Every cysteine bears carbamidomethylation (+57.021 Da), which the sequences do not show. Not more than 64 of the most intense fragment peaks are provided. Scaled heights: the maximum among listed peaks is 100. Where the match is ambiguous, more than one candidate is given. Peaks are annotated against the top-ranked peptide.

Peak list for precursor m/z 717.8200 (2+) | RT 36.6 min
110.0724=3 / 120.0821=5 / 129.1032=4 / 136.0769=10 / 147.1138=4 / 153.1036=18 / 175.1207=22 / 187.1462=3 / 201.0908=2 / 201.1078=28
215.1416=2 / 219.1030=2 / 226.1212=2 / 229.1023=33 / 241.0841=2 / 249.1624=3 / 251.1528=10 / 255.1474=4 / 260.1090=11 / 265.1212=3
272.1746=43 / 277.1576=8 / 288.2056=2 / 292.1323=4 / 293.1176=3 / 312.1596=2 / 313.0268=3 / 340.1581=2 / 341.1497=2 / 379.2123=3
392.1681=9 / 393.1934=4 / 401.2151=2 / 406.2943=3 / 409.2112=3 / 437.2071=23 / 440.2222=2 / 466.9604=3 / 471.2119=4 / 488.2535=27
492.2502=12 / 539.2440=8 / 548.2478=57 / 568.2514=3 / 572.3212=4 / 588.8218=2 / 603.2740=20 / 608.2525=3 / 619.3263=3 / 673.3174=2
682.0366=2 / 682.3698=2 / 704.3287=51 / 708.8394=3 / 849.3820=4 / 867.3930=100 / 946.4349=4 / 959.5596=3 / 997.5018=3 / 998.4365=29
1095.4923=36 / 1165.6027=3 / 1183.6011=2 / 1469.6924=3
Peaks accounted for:
* 175.12 = y1
* 272.17 = y2
* 401.22 = y3
* 488.25 = y4
* 603.27 = y5
* 704.33 = y6
* 867.39 = y7
* 998.44 = y8
* 1095.49 = y9
* 548.25 = y9++
* 241.08 = b2
* 437.21 = b4
* 568.25 = b5
* 255.15 = y2-NH3
* 849.38 = y7-H2O
* 539.24 = y9-H2O++
* 312.16 = a3
* 409.21 = a4
* 201.11 = internal-PM-CO
* 229.10 = internal-PM
* 265.12 = internal-YT
* 392.17 = internal-PMY
* 136.08 = imm(Y)
Match: [-17.0265]-QEVPMYTDSEPR - very strong
Monoisotopic mass: 1433.6133 Da
Intensity explained: 76%
Backbone bonds with an ion: 10 of 11
Taxon: Homo sapiens
Order taken from the database: Q1-E2

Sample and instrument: The biological material was derived from Homo sapiens. The digesting enzyme was trypsin. Ion dissociation was performed by HCD.